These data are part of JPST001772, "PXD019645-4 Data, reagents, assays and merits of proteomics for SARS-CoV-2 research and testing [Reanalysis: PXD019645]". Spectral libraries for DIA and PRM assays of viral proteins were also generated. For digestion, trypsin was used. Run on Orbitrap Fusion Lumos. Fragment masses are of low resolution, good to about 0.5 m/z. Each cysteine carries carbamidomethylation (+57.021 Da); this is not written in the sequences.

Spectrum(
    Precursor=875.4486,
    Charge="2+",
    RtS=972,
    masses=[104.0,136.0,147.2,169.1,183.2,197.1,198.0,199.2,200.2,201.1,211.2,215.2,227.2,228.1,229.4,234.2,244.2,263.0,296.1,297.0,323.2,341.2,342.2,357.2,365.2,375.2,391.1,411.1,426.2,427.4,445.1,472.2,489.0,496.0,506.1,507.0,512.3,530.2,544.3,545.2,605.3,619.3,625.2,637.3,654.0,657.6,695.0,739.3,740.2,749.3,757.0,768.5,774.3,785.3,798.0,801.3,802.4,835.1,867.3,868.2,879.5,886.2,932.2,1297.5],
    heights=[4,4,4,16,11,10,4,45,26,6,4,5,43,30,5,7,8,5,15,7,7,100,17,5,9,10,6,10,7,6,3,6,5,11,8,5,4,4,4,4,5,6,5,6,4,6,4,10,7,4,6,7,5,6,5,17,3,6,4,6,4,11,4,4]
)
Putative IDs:
  IINLPVVDFNEMMSK (confidence 99%)
Elemental formula: C78H128N18O23S2
Calculated monoisotopic mass: 1748.8841 Da
Precursor mass error: -0.8 ppm
Cleavages seen: 10 of 14
Order not shown by the fragments: L4-V7
Assigned peaks:
m/z 104.0: M immonium
m/z 147.2: y1
m/z 199.2: a2
m/z 227.2: b2
m/z 234.2: y2
m/z 323.2: b3-H2O
m/z 341.2: b3
m/z 365.2: y3
m/z 426.2: a4
m/z 496.0: y4
m/z 625.2: y5
m/z 739.3: y6
m/z 749.3: b7
m/z 886.2: y7